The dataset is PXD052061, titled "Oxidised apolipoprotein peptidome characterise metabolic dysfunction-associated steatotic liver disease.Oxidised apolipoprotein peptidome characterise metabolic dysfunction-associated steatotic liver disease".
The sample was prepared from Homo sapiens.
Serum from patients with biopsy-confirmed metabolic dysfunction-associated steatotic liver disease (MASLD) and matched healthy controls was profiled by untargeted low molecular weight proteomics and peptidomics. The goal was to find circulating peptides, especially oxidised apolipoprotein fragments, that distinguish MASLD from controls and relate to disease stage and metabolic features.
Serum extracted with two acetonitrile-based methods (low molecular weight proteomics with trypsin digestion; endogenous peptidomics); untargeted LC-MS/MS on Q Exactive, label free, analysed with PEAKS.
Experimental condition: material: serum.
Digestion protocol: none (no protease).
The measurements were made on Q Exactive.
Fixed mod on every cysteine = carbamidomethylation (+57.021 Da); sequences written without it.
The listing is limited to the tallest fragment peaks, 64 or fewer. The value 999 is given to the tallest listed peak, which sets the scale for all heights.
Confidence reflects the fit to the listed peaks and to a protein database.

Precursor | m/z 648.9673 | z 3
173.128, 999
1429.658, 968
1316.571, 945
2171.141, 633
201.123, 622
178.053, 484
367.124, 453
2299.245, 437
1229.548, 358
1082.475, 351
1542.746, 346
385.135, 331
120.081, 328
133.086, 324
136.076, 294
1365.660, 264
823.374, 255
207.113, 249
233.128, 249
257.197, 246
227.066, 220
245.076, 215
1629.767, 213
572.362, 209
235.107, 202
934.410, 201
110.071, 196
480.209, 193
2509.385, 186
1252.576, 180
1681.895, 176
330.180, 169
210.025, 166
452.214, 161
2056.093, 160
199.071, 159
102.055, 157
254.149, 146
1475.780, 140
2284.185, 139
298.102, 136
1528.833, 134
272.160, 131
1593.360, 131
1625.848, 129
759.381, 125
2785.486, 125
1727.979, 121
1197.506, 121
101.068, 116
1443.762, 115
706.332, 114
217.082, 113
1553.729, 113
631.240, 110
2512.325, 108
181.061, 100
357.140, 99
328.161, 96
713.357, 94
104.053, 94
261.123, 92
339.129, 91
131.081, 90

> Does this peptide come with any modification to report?
Yes, list oxidation on M13.

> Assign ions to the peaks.
y3 (328.161), y7 (823.374), y9 (1082.475), y10 (1229.548), y11 (1316.571), y12 (1429.658), y13 (1542.746), y14 (1629.767), b2 (245.076), y7-64 (759.381), y8-17 (934.410), y11-64 (1252.576), y12-64 (1365.660), y12-18^2 (706.332), b2-18 (227.066), b3-18 (298.102), b4-18 (385.135), b14-64 (1553.729), a1 (102.055), a2 (217.082), ASL-18 internal (254.149), ASL internal (272.160), imm(M) (104.053), imm(H) (110.071), imm(F) (120.081), imm(Y) (136.076)

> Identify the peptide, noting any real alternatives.
EDASLLSFMQGYM(+15.99)KHAT
Certainty: very high

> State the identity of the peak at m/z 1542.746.
m/z 1542.746 is labelled y13, which refers to the last 13 residues (LLSFMQGYMKHAT), charge 1+.

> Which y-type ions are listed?
y3, y7, y9, y10, y11, y12, y13 and y14.

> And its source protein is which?
Apolipoprotein C-III (APOC3, P02656), residues 24 to 40.